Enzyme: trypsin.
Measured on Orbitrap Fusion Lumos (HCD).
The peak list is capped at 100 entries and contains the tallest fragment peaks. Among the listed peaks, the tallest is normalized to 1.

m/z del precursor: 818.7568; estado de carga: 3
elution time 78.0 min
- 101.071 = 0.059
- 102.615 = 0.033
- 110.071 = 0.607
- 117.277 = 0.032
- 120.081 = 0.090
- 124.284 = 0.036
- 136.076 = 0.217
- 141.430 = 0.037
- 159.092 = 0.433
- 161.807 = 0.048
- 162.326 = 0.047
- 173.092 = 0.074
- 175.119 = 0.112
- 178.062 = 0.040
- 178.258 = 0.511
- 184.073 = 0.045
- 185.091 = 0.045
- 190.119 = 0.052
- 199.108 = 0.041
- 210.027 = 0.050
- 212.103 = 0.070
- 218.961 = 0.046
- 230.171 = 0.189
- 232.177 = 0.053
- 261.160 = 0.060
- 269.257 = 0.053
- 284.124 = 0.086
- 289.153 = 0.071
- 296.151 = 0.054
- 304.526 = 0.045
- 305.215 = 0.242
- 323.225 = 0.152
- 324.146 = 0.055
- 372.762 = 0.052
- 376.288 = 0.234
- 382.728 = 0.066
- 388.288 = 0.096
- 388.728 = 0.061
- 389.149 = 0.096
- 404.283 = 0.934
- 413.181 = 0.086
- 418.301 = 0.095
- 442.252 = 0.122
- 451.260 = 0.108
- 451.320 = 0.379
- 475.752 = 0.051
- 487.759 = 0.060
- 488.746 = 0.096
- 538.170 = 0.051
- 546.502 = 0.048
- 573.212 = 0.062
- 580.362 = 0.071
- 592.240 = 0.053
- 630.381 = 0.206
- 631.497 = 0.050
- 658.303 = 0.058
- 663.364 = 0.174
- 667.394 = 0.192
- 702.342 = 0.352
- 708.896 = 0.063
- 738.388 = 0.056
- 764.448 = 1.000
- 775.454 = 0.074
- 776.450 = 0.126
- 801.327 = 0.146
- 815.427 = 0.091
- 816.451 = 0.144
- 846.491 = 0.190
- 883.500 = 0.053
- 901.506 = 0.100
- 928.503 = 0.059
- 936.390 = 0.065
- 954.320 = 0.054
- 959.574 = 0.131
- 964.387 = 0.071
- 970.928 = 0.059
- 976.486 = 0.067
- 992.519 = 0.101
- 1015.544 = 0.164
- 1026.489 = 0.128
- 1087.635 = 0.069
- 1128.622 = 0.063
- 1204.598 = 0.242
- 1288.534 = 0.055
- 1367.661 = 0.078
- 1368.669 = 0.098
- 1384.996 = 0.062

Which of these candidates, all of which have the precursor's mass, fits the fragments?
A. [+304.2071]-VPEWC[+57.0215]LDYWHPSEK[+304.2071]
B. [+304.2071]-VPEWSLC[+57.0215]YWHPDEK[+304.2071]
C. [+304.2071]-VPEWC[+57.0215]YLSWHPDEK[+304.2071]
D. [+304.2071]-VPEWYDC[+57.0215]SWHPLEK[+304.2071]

A ([+304.2071]-VPEWC[+57.0215]LDYWHPSEK[+304.2071]). Matched b and y ions: 13 for A, 5 for B, 6 for C and 5 for D.

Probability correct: 0.99
Ions assigned: 110.071 immonium H | 136.076 immonium Y | 159.092 immonium W | 185.091 int(PS) | 296.151 int(WH-CO) | 305.215 whole tag | 324.146 int(WH) | 376.288 a1 | 382.728 y4++ | 389.149 int(C[+57.0215]LD) | 404.283 b1 | 413.181 int(PEW) | 442.252 y5-H2O++ | 451.260 y5++ | 451.320 y1 | 573.212 int(PEWC[+57.0215]) | 580.362 y2 | 630.381 b3 | 667.394 y3 | 764.448 y4 | 801.327 int(PEWC[+57.0215]LD) | 816.451 b4 | 883.500 y5-H2O | 901.506 y5 | 976.486 b5 | 1204.598 b7 | 1367.661 b8 | 1368.669 b8 13C